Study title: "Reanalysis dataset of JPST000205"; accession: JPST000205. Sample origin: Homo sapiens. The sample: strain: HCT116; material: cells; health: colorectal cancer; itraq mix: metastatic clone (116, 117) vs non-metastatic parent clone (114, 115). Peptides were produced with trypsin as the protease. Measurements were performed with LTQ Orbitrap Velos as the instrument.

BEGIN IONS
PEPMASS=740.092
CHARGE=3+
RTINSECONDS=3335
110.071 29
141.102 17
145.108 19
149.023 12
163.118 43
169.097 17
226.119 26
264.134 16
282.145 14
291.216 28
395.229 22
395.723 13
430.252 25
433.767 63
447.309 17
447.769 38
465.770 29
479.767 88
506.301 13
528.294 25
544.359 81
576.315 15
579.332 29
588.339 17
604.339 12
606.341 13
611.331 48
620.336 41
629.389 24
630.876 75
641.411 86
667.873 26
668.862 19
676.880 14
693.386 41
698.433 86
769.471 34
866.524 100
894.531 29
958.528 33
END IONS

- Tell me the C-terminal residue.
  Lysine, written K.

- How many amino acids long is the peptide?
  18 amino acid residues.

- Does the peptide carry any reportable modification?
  Yes, it is modified: an iTRAQ 4-plex tag on the N-terminus, oxidation on M1, an iTRAQ 4-plex tag on K3 and an iTRAQ 4-plex tag on K18.

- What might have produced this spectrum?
  (+144.10)-M(+15.99)EK(+144.10)PPAPPSLPAGPPGVK(+144.10) 99%

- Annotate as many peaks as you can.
  int. PA-CO = 141.10 | int. PA = 169.10 | int. PAG = 226.12 | int. PPS-H2O = 264.13 | int. PPS = 282.15 | y1 = 291.22 | int. PPSL = 395.23 | b4++ = 395.72 | y8++ = 433.77 | y3 = 447.31 | b6++ = 479.77 | b7++ = 528.29 | y4 = 544.36 | b9-H2O++ = 611.33 | b9++ = 620.34 | b3-CH4SO = 629.39 | y12++ = 630.88 | y5 = 641.41 | b10-H2O++ = 667.87 | b10++ = 676.88 | b3 = 693.39 | y6 = 698.43 | y7 = 769.47 | y8 = 866.52 | b6-CH4SO = 894.53 | b6 = 958.53

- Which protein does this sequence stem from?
  Splicing factor 3A subunit 2 (SF3A2, Q15428), residues 214 to 231.

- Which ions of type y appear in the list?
  y1, y3, y4, y5, y6, y7, y8 and y12.